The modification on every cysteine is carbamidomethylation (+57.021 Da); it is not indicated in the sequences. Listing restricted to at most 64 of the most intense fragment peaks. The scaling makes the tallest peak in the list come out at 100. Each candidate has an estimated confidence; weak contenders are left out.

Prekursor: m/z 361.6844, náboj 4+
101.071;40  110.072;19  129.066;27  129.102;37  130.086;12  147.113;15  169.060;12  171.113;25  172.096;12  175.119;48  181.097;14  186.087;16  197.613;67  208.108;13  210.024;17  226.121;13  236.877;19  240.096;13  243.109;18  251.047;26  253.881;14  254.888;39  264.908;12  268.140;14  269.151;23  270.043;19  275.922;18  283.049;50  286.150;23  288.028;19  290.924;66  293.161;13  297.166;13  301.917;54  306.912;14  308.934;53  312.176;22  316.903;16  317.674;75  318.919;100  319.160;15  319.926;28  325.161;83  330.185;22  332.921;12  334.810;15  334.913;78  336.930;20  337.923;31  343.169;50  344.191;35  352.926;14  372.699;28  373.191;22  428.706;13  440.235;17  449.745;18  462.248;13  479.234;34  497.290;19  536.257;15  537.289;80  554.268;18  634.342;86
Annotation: 175.119 is y1, 312.176 is y2, 440.235 is y3, 537.289 is y4, 269.151 is y4++, 634.342 is y5, 317.674 is y5++, 286.150 is b2, 343.169 is b3, 554.268 is b6, 373.191 is y6-NH3++, 268.140 is b2-H2O, 325.161 is b3-H2O, 479.234 is b5-H2O, 536.257 is b6-H2O, 243.109 is internal GGQ, 101.071 is imm Q, 110.072 is imm H
Peptide call: ERGPGGQQPPQHR, 99%
Modified residues: none | Calculated mass: 1442.7127 Da | Precursor error: -2.9 ppm | Backbone bonds with an ion: 8 of 12 | From protein: Neurabin-2 (Ppp1r9b, Q6R891) | Residues the ladder does not order: E1-R2, P4-G6

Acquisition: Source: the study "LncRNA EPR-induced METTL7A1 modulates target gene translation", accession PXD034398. The biological source of the sample is Mus musculus. The proteins were cleaved with trypsin. MS used: Q Exactive.